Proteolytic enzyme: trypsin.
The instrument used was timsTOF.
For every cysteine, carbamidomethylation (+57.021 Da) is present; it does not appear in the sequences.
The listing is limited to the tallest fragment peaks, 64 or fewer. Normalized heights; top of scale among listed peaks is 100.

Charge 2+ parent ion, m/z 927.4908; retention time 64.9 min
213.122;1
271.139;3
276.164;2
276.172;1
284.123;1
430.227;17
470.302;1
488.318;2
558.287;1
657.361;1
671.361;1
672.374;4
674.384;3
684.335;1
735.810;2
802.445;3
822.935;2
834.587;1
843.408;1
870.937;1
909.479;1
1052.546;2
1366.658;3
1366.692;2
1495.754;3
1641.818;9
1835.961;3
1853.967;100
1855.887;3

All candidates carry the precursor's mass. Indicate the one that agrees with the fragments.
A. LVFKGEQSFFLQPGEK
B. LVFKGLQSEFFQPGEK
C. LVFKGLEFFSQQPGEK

LVFKGEQSFFLQPGEK, candidate A. b and y ions with a match: 10 for A, 6 for B and 6 for C.

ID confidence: 99%
Peaks accounted for:
284.123 → int(PGE)
430.227 → y(4)
470.302 → b(4)-H2O
488.318 → b(4)
558.287 → y(5)
657.361 → b(6)-NH3
671.361 → y(6)
674.384 → b(6)
802.445 → b(7)
870.937 → y(15)^2
1052.546 → y(9)
1366.658 → y(12)
1641.818 → y(14)
1853.967 → parent